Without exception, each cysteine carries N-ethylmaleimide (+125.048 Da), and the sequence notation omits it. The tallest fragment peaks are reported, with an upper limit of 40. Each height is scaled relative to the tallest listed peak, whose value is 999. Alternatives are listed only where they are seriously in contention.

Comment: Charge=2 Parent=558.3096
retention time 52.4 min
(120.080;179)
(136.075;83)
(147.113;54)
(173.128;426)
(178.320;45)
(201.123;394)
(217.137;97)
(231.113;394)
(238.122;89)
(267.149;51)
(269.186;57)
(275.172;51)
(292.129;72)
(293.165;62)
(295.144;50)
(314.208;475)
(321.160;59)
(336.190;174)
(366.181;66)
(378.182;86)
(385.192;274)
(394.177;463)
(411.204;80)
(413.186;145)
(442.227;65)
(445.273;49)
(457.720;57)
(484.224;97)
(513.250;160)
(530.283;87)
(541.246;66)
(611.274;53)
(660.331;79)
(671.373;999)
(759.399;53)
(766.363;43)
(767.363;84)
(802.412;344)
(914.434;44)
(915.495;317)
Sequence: SLLMPEAVQK
How sure: 99%
Competing matches: n/a
PTMs: none | Theoretical neutral mass: 1114.6056 Da | Backbone bonds with an ion: 6 of 9
Marked peaks: y1 (147.11), y2 (275.17), y4 (445.27), y6 (671.37), y6^2 (336.19), y7 (802.41), y8 (915.50), b2 (201.12), b3 (314.21), a2 (173.13)

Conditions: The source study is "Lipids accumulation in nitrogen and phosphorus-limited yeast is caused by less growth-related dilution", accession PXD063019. Species in the dataset: Yarrowia lipolytica and Rhodotorula toruloides. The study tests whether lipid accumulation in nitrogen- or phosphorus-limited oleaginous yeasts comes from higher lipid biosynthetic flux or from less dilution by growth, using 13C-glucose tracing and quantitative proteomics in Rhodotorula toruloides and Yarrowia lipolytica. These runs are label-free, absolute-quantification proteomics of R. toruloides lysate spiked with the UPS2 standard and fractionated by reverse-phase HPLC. Experimental condition: strain: IFO0880; material: cells; method: label-free data-dependent acquisition, Orbitrap Fusion Lumos. Protein cleavage by trypsin. The data were collected using HCD fragmentation.